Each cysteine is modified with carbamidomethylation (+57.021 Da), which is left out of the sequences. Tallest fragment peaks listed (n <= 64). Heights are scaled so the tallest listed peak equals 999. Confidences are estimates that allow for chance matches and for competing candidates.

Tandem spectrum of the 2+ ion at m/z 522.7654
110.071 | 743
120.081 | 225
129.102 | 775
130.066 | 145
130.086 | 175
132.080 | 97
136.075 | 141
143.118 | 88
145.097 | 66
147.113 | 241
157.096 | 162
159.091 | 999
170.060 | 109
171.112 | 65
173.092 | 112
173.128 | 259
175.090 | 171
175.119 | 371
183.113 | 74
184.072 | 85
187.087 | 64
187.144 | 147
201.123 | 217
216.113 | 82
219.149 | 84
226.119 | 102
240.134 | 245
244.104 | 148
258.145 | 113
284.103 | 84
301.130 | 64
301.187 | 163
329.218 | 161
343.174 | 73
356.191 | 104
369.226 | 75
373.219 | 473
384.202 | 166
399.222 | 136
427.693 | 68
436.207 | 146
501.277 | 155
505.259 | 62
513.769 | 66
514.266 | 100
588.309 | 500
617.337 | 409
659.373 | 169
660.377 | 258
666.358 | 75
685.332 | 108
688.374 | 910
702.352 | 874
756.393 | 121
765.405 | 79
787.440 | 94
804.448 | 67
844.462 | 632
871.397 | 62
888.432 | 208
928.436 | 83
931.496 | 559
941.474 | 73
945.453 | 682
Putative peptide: VGWNSQPTR
Confidence in the match: firm
PTMs: none
Chemical formula: C45H69N15O14
Bonds covered: 7 of 8
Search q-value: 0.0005
Residues whose order the peaks leave open: P7-T8
Annotated peaks: 175.119: y1; 373.219: y3; 501.277: y4; 588.309: y5; 702.352: y6; 888.432: y7; 945.453: y8; 157.096: b2; 343.174: b3; 356.191: y3-NH3; 685.332: y6-NH3; 871.397: y7-NH3; 436.207: y7-NH3^2+; 129.102: a2; 226.119: internal QP; 301.130: internal WN; 159.091: imm W

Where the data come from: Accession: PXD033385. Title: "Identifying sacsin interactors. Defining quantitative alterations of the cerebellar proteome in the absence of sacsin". Organisms in this study: Homo sapiens and Mus musculus. The sample: strain: C57BL/6; material: cerebellum; genotype: wild type; extract: whole tissue lysate (8 M urea); method: Orbitrap Exploris 480. Protease: trypsin. The method of fragmentation was HCD.